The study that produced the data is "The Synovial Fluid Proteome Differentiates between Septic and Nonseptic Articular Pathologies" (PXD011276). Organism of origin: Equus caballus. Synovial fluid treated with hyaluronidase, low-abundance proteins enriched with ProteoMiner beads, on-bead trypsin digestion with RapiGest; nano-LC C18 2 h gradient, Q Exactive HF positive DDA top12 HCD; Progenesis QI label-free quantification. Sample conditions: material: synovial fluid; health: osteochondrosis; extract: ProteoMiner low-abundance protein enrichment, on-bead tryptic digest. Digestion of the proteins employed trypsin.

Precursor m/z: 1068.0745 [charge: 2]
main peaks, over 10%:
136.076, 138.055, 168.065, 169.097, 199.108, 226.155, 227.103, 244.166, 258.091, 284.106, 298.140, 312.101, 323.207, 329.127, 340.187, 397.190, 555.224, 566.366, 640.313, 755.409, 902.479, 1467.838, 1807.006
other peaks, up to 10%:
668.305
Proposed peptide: C[Carbamidomethyl]PAPELPGGPSVFIFPPKPK
Estimated probability: 0.90
Formula: C102H155N23O25S
Precursor error: +2.8 ppm
Bonds covered: 6 of 19
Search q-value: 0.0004
Organism: Equus caballus
Neutral mass: 2134.134 Da
Annotation:
* 169.097 = int(PA)
* 199.108 = int(PE-CO)
* 226.155 = y2-H2O
* 227.103 = int(PE)
* 244.166 = y2
* 258.091 = b2
* 298.140 = int(APE)
* 323.207 = int(PPK)
* 329.127 = b3
* 340.187 = int(PEL)
* 555.224 = b5
* 566.366 = y5
* 640.313 = a6
* 668.305 = b6
* 1467.838 = y14
* 1807.006 = y17